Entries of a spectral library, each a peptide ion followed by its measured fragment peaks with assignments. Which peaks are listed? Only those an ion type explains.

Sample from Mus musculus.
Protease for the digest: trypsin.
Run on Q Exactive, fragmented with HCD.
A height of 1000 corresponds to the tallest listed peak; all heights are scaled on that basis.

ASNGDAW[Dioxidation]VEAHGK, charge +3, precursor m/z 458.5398
102.055; 114 = immonium E
110.071; 543 = immonium H
129.102; 463 = y1-H2O
130.086; 201 = y1-NH3
131.081; 823 = a2
147.112; 312 = y1
159.076; 649 = b2
172.071; 356 = int. NG
173.055; 106 = int. GD
186.123; 101 = y2-H2O
187.071; 100 = int. DA
195.087; 172 = int. HG
202.081; 198 = int. SN
204.133; 582 = y2
209.103; 199 = int. AH
244.092; 101 = int. GDA
287.098; 181 = int. NGD
290.112; 172 = int. AW[Dioxidation]
320.134; 102 = int. EAH-H2O
323.182; 153 = y3-H2O
338.145; 177 = int. EAH
341.192; 800 = y3
412.229; 739 = y4
437.212; 114 = int. VEAH
465.225; 134 = y8^2
523.261; 292 = y5-H2O
541.271; 1000 = y5
551.250; 120 = y10^2
640.340; 837 = y6
841.382; 182 = y7-NH3
858.408; 306 = y7
929.442; 307 = y8
1101.492; 133 = y10
Estimated confidence: 90%